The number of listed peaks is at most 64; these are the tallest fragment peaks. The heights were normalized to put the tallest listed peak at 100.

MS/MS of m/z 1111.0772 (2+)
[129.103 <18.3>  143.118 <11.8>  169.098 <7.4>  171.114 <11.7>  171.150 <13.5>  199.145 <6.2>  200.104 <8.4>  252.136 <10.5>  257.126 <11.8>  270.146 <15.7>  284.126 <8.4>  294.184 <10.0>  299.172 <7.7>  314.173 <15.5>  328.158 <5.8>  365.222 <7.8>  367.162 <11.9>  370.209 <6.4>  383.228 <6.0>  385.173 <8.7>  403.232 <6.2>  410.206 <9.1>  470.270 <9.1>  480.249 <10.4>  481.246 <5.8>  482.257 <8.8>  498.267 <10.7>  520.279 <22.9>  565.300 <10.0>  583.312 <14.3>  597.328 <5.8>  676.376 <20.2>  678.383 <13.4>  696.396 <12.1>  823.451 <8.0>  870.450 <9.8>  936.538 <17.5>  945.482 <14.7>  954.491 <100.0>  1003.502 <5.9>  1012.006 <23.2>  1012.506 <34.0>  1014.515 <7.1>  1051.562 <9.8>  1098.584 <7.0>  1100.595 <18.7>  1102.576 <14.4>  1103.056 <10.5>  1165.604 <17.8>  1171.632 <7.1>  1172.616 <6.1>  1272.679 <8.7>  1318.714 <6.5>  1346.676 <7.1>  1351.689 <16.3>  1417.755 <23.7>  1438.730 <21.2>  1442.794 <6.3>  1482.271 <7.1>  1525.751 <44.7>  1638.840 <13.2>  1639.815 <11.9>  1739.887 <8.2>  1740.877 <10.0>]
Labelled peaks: y2 at 294.184, y4 at 520.279, y5 at 676.376, y6 at 823.451, y7 at 936.538, y8 at 1051.562, y9 at 1165.604, y10 at 1351.689, y11 at 1438.730, y12 at 1525.751, y13 at 1638.840, y14 at 1739.887, y16++ at 954.491, y17++ at 1012.006, b2 at 199.145, b3 at 314.173, b6 at 583.312, b7 at 696.396, y1-H2O at 129.103, y16-H2O++ at 945.482, b6-H2O at 565.300, b7-H2O at 678.383, a2 at 171.150, int PA at 169.098, int PAT-H2O at 252.136, int PAT at 270.146, int DPA at 284.126, int PATI at 383.228, int DPAT at 385.173, y17++ 13C at 1012.506, y14 13C at 1740.877
Match: VVDPATISSWNDLFRPEFK, near certain
Modified residues: none | Calculated mass: 2220.1215 Da | Mass error: +8.2 ppm | Explained intensity: 64% | Organism: Nitratidesulfovibrio vulgaris | Neutral mass: 2220.140 Da

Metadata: The study covers Nitratidesulfovibrio vulgaris str. Hildenborough and Methanococcus maripaludis S2. Experimental condition: material: whole cells; medium: CCMA medium, anaerobic, 37 °C; time: stationary phase. Proteins were digested with trypsin. Fragmentation by HCD; spectra measured on Orbitrap Exploris 480.